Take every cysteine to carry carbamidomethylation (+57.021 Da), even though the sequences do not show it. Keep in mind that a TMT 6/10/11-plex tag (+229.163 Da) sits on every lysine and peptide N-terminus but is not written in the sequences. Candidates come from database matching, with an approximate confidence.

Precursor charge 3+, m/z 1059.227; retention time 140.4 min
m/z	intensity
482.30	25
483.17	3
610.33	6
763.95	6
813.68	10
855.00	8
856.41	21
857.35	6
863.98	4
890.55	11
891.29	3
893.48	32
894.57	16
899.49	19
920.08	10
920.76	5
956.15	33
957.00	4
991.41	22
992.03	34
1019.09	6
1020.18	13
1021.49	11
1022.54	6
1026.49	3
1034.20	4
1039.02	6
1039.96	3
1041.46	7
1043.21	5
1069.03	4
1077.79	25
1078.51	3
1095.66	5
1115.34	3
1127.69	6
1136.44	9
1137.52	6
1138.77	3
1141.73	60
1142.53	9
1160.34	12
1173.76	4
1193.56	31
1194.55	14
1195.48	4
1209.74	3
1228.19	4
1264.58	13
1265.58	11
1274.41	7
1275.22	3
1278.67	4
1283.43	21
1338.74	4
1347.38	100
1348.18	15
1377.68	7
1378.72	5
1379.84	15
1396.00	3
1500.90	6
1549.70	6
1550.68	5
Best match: FGGEHVPNSPFQVTALAGDQPSVQPPLR via the M+1 peak
Conf.: high
Alternative assignments: none found
Mods: only the fixed ones
Bond coverage: 15 of 27
Organism: Homo sapiens
Precursor neutral mass: 3174.659 Da (M+1 peak)
Ion assignments:
y4	482.30
y4 isotope	483.17
y5	610.33
b12++	763.95
b13++	813.68
b14-H2O++	855.00
b6	856.41
b6 isotope	857.35
b14++	863.98
b15-H2O++	890.55
y8	893.48
y8 isotope	894.57
b15++	899.49
b16++	956.15
b17++	991.41
b18++	1020.18
y9	1021.49
y9 isotope	1022.54
b19++	1077.79
y10 or b9-H2O	1136.44
b20++	1141.73
y22++	1160.34
y11	1193.56
y11 isotope	1194.55
y23++	1209.74
y12	1264.58
y12 isotope	1265.58
y24++	1278.67
b23++	1283.43
b24++	1347.38
y13	1377.68
y13 isotope	1378.72
b27++	1500.90
y15	1549.70
y15 isotope	1550.68

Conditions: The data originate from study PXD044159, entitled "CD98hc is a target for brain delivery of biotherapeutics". The sample was prepared from Homo sapiens. The proteins were cleaved with trypsin. Tandem mass spectra were obtained on Orbitrap Fusion by means of CID fragmentation. Low-resolution MS/MS; allow 0.5 m/z on fragment masses.